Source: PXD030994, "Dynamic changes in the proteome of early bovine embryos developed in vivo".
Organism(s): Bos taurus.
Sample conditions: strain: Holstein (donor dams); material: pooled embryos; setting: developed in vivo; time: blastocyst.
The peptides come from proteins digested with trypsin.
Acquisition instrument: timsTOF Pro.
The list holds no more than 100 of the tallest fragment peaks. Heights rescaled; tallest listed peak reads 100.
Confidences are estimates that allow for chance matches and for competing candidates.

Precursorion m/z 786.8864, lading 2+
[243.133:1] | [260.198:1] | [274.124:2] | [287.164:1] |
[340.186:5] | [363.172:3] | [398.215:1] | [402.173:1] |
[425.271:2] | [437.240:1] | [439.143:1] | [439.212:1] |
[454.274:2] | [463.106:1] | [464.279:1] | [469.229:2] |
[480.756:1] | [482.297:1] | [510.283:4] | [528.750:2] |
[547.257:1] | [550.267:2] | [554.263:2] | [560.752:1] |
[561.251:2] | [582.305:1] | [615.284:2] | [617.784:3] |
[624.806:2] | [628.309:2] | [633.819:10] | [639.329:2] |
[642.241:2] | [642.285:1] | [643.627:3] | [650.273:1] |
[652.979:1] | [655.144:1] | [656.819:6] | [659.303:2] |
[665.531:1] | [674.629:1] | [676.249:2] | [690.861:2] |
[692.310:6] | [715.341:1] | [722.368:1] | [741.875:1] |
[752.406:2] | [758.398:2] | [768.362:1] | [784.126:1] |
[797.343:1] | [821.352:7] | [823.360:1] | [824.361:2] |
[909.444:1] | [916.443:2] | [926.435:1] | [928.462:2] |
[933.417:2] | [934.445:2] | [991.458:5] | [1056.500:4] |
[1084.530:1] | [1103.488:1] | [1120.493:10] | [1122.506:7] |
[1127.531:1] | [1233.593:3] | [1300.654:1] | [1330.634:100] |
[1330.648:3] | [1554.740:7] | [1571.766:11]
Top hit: EIPIEGLEFM[Oxidation]GHGK (high, 99%)
Modified residues: oxidation on M10 | Molecular formula: C70H109N17O22S | Calculated mass: 1571.7654 Da | Error: -4.5 ppm | Matched intensity: 24% | Bonds covered: 9 of 13 | Protein's organism: Bos taurus | Precursor neutral mass: 1571.758 Da | Residues the ladder does not order: F9-M10, G11-K14
Assignments: 243.133 (b2), 340.186 (b3), 398.215 (y4), 402.173 (y7-H2O^2+), 528.750 (y10-CH4SO^2+), 560.752 (y10^2+), 582.305 (b5), 639.329 (b6), 656.819 (y12-H2O^2+), 692.310 (y6), 722.368 (y13^2+), 752.406 (b7), 821.352 (y7), 916.443 (y8-H2O), 934.445 (y8), 991.458 (y9), 1056.500 (y10-CH4SO), 1103.488 (y10-NH3), 1120.493 (y10), 1233.593 (y11), 1330.648 (y12)